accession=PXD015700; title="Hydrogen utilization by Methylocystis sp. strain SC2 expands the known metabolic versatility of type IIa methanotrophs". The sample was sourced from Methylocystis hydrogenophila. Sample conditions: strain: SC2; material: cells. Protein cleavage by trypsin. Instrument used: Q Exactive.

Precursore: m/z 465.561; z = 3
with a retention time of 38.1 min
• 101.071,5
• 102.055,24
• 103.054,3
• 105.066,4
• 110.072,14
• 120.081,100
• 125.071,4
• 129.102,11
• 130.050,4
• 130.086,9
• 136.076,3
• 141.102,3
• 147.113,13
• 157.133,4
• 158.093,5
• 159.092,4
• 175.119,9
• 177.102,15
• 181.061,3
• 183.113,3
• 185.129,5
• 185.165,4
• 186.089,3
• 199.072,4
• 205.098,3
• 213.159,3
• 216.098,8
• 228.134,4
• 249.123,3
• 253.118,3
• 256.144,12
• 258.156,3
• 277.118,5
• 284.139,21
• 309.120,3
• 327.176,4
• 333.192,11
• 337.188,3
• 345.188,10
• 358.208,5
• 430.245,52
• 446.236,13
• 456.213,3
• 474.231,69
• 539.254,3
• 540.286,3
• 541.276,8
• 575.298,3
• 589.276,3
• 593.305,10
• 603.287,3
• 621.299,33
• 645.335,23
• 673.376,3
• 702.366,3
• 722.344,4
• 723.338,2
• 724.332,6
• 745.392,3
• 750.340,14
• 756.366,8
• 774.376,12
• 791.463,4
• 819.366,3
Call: RTSEFESQPWK, probability 99%
PTMs: none
Share of listed intensity explained: 77%
Bonds covered: 8 of 10
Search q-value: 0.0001
Measured neutral mass: 1393.661 Da
Order taken from the database: R1-T2, S7-Q8
Matched peaks: [(120.081, "immonium F"), (474.231, "b4"), (430.245, "y3"), (621.299, "b5"), (102.055, "immonium E"), (645.335, "y5"), (284.139, "int. PW"), (750.340, "b6"), (446.236, "a4"), (147.113, "y1"), (256.144, "int. PW-CO"), (774.376, "y6"), (333.192, "y2"), (129.102, "y1-H2O"), (593.305, "a5"), (345.188, "b3"), (130.086, "y1-NH3"), (756.366, "y6-H2O"), (541.276, "y4-NH3"), (216.098, "int. SQ"), (101.071, "immonium Q"), (277.118, "int. EF"), (722.344, "a6"), (159.092, "immonium W"), (327.176, "b3-H2O"), (249.123, "int. EF-CO"), (603.287, "b5-H2O"), (258.156, "b2"), (819.366, "b7-H2O")]